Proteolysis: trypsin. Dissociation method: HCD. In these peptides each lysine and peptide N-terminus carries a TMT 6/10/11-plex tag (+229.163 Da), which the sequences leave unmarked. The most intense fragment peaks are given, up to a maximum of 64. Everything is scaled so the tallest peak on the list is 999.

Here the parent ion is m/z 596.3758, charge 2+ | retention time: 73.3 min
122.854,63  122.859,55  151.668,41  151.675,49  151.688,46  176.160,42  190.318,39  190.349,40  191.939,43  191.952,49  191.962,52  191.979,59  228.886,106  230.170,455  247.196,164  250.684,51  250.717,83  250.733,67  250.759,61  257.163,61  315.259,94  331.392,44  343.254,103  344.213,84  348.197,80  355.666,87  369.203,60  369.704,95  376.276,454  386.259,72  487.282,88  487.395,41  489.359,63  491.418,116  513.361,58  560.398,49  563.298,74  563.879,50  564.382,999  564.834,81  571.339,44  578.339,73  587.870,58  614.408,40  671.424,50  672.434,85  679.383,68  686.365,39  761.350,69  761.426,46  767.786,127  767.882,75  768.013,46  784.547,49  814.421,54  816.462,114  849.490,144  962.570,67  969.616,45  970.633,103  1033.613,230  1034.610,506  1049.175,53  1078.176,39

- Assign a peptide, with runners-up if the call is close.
  IGLTSDK
Est. probability: 85%

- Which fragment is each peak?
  {"230.170": "tag ion", "315.259": "a1", "343.254": "b1", "376.276": "y1", "513.361": "b3", "578.339": "y3", "614.408": "b4", "679.383": "y4", "816.462": "b6", "849.490": "y6"}

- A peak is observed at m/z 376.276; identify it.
  The peak at m/z 376.276 belongs to y1, i.e. the last residue (K), charge 1+.

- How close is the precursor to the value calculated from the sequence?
  That is an error of +7.9 ppm, since the calculated m/z is 596.3711.

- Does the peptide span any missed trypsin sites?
  No missed sites.